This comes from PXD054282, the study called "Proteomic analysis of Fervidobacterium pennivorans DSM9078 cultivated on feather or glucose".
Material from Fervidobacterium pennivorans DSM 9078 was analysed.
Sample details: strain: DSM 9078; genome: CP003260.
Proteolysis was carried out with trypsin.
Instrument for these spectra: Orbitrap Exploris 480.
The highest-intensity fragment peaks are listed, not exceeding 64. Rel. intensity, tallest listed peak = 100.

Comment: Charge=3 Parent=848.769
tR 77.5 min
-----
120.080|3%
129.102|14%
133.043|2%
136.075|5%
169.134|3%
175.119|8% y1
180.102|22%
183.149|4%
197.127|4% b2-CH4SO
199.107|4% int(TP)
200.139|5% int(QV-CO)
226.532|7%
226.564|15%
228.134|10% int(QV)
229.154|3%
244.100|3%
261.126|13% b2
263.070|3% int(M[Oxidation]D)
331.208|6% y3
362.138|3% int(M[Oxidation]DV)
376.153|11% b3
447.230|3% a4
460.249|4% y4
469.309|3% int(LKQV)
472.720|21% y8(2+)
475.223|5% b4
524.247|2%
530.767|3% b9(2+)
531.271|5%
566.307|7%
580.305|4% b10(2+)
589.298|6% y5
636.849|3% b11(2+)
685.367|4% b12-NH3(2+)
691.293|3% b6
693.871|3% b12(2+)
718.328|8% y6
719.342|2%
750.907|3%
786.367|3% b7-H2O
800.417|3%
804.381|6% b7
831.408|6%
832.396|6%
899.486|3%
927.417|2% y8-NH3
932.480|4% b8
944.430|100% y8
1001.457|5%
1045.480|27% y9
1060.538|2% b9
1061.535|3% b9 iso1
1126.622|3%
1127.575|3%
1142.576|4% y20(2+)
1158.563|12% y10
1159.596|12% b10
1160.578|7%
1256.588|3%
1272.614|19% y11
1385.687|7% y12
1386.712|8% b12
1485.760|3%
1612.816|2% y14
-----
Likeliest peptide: IM[Oxidation]DVDTLKQVINLTPEEEEGVR
P(correct): 0.99
Mods: oxidation on M2 | Calculated mass: 2543.2789 Da | Bond coverage: 17 of 21 | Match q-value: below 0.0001 | From protein: L-lysine 2,3-aminomutase (Ferpe_0541, H9UAY6) | Protein positions: 30-51 | Organism: Fervidobacterium pennivorans | Measured neutral mass: 2543.285 Da | Order taken from the database: I1-M2, D5-T6, P15-E16, G20-V21